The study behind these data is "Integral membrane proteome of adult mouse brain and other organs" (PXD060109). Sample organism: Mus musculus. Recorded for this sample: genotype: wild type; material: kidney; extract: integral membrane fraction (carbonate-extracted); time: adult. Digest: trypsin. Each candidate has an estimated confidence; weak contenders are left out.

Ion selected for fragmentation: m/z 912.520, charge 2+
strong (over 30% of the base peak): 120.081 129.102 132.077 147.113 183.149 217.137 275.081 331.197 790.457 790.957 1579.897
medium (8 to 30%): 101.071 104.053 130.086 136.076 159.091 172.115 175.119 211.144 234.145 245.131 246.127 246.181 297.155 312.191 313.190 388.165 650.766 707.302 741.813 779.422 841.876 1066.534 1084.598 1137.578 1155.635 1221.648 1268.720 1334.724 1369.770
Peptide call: MIPITLALDNTLFLVK + a sodium ion in place of a proton (+21.982 Da) (site open) (low, 40%) or something else (low, 60%)
Measured neutral mass: 1823.025 Da
Peak assignments: y1 = 147.113, y2 = 246.181, y9 = 1084.598, y10 = 1155.635, y11 = 1268.720, y12 = 1369.770, y14 = 1579.897, y14(2+) = 790.457, b2 = 245.131, y1-18 = 129.102, y1-17 = 130.086, a2 = 217.137, int. IP-28 = 183.149, int. IP = 211.144, int. PIT = 312.191, M immonium = 104.053, F immonium = 120.081, y14(2+)+i = 790.957